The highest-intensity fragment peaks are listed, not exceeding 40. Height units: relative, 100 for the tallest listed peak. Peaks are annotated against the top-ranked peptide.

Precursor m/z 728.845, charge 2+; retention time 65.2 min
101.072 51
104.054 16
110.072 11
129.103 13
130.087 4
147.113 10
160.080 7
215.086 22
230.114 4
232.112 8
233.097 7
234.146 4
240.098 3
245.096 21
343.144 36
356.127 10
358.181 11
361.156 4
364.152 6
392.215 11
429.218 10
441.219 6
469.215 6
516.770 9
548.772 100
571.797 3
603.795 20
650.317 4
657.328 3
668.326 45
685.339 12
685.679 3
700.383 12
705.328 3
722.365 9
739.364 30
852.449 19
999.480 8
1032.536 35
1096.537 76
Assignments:
- 147.113: y1
- 234.146: y2
- 392.215: y4
- 668.326: y6
- 739.364: y7
- 852.449: y8
- 999.480: y9
- 1096.537: y10
- 548.772: y10(2+)
- 233.097: b2
- 361.156: b3
- 129.103: y1-18
- 130.087: y1-17
- 650.317: y6-18
- 1032.536: y10-64
- 516.770: y10-64(2+)
- 603.795: y11-18(2+)
- 215.086: b2-18
- 343.144: b3-18
- 230.114: int(TQ)
- 245.096: int(PM[Oxidation])
- 358.181: int(PM[Oxidation]I)
- 364.152: int(P[Oxidation]YS)
- 429.218: int(PM[Oxidation]IA)
- 705.328: int(PM[Oxidation]IAP[Oxidation]Y)
- 101.072: immonium Q
- 104.054: immonium M
Peptide matches:
1. MTQPM[Oxidation]IAP[Oxidation]YSASK (prob. 75%)
Precursor neutral mass: 1455.675 Da

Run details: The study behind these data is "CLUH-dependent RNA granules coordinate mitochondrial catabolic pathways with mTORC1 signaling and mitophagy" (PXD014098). The specimen is from Mus musculus. Proteins extracted in 4% SDS, acetone precipitated, reduced/alkylated, LysC/trypsin digested, SDB-RPS StageTip desalted; Easy nLC 1000 with 50 cm C18 column, 240 min gradient, Q Exactive Plus DDA top10 HCD; MaxQuant LFQ. Conditions of this sample: material: primary hepatocytes; genotype: liver-specific Cluh knockout. Enzyme used for proteolysis: trypsin. The experiment used HCD for fragmentation.